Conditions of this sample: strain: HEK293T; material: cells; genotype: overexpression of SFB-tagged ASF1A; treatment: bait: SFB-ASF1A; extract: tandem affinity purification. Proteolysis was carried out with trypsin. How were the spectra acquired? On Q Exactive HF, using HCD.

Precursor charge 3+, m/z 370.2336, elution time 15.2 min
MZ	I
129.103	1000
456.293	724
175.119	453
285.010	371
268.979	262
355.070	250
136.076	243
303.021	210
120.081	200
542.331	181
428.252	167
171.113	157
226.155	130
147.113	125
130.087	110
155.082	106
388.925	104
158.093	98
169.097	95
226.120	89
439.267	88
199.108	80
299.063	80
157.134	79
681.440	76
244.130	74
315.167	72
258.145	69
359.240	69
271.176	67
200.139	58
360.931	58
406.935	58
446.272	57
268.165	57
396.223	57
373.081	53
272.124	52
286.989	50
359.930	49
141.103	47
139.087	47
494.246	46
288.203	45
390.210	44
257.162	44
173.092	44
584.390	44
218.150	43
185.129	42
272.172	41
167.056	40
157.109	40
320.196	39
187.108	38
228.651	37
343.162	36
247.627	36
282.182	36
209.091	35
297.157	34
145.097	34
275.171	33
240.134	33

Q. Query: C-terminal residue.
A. Arginine, i.e. R.

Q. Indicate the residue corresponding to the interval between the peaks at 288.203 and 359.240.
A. The observed gap, 71.037, agrees with the residue mass of alanine (A), 71.037.

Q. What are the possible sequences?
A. LAKDPKPAIR, probability 0.99

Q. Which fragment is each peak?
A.
157.109 y1-H2O
157.134 a2
158.093 y1-NH3
175.119 y1
185.129 b2
228.651 y4 2+
271.176 y2-NH3
282.182 int(PAI)
288.203 y2
315.167 int(AKD)
359.240 y3
428.252 b4
439.267 y4-NH3
456.293 y4
584.390 y5
681.440 y6